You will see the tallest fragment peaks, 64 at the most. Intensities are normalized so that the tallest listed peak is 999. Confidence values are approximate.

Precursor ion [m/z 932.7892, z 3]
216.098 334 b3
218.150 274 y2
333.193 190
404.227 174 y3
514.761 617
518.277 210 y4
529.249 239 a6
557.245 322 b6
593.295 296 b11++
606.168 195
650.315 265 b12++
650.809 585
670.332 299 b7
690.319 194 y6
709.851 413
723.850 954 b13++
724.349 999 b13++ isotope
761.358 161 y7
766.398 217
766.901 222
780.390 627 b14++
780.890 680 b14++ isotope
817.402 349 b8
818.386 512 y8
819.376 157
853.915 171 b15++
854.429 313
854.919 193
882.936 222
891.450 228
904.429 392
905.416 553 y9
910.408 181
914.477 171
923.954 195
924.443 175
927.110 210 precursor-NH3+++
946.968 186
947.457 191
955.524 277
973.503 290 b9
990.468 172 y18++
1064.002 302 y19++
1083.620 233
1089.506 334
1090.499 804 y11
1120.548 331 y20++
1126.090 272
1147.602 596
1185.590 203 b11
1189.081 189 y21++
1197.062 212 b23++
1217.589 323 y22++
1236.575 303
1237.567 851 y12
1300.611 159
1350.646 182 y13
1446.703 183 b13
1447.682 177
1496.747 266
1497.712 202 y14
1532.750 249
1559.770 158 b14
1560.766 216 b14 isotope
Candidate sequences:
1. SGAFGHLFRPDNFIFGQSGAGN[Deamidated]NWAK: 80%
2. SGAFGHLFRPDNFIFGQSGAGNN[Deamidated]WAK: 20%
From protein: Tubulin beta-3 chain (TUBB3, Q13509) | Position in protein: 78-103 | Neutral mass: 2795.346 Da

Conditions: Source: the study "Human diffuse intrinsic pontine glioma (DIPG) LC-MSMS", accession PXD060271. Source species: Homo sapiens. Digestion protease: trypsin. The instrument in this experiment was Q Exactive HF; ions were fragmented by HCD.